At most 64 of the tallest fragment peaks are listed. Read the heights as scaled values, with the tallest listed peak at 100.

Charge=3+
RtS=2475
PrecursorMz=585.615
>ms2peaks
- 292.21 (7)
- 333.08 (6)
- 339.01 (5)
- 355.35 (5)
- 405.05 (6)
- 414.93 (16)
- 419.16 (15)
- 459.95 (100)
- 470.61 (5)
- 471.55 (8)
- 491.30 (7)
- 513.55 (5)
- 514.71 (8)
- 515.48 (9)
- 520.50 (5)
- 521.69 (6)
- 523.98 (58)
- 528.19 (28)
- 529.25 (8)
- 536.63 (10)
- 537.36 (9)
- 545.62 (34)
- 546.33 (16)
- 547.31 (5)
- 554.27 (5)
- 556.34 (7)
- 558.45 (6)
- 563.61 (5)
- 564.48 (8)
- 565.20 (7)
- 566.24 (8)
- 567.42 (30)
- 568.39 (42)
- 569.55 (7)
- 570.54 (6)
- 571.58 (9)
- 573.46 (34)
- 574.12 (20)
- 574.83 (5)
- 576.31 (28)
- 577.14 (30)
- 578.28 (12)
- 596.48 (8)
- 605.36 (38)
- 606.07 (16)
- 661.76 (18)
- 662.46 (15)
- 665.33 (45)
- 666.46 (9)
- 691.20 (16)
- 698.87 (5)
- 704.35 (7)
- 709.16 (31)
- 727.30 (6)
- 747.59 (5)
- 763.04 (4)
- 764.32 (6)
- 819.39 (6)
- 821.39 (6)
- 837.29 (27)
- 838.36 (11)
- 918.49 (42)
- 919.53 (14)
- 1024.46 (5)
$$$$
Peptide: ETAMLYQPGVSSETNK - confident, 99%
Calculated mass: 1753.8193 Da
Share of listed intensity explained: 53%
Cleavages seen: 11 of 15
Observed mass: 1753.823 Da
Peak annotations:
459.95	y9(2+)
523.98	y10(2+)
665.33	y6
918.49	y9
605.36	y11(2+)
545.62	b10(2+)
528.19	b5-H2O
837.29	b7
661.76	y12(2+)
546.33	b5
419.16	b7(2+)
919.53	y9 isotope
578.28	y5
838.36	b7 isotope
666.46	y6 isotope
596.48	y11-H2O(2+)
529.25	b5-H2O isotope
491.30	y4
727.30	y13(2+)
819.39	b7-H2O
821.39	y8
764.32	y7
547.31	b5 isotope
763.04	y14(2+)

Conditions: Organism: Magallana gigas. Conditions of this sample: material: gill mitochondria. Cleavage enzyme: trypsin. Peptide fragmentation: CID. Fragment masses are of low resolution, good to about 0.5 m/z.